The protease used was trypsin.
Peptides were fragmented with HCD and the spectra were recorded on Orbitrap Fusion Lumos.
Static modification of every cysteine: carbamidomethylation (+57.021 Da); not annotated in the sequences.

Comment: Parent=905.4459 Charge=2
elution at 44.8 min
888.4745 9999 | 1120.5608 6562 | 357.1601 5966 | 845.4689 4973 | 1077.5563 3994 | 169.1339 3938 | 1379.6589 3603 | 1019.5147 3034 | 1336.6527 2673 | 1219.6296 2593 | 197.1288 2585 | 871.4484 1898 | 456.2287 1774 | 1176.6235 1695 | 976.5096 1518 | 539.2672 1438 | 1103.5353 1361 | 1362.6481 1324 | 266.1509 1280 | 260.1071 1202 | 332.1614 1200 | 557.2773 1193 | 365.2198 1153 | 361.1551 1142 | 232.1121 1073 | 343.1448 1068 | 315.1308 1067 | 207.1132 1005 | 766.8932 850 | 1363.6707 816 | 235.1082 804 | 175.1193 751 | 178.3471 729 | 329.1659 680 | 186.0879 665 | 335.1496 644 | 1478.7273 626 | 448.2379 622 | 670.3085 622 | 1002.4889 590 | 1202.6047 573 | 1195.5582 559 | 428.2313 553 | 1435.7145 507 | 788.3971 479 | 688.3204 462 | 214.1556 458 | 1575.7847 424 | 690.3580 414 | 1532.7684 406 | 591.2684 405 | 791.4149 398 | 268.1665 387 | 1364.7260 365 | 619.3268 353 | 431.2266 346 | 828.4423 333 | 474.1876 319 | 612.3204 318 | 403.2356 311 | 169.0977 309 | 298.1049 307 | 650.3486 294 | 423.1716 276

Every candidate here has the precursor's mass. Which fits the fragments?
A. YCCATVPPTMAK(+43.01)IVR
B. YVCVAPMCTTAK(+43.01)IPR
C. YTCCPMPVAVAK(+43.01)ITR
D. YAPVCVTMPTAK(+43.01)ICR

D; YAPVCVTMPTAK(+43.01)ICR.

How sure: highly likely
Fragment assignments: 169.0977 (internal-AP) | 169.1339 (internal-PV-CO) | 175.1193 (y1) | 197.1288 (internal-PV) | 207.1132 (a2) | 232.1121 (internal-VC-CO) | 235.1082 (b2) | 260.1071 (internal-VC) | 268.1665 (internal-APV) | 332.1614 (b3) | 335.1496 (y2) | 343.1448 (internal-CVT-H2O) | 357.1601 (internal-PVC) | 361.1551 (internal-CVT) | 403.2356 (a4) | 431.2266 (b4) | 448.2379 (y3) | 456.2287 (internal-PVCV) | 557.2773 (internal-PVCVT) | 619.3268 (y4) | 688.3204 (internal-PVCVTM) | 788.3971 (y13^2) | 791.4149 (y6) | 871.4484 (y7-NH3) | 888.4745 (y7) | 1002.4889 (y8-NH3) | 1019.5147 (y8) | 1103.5353 (y9-NH3) | 1120.5608 (y9) | 1202.6047 (y10-NH3) | 1219.6296 (y10) | 1362.6481 (b12) | 1379.6589 (y11) | 1478.7273 (y12) | 1575.7847 (y13)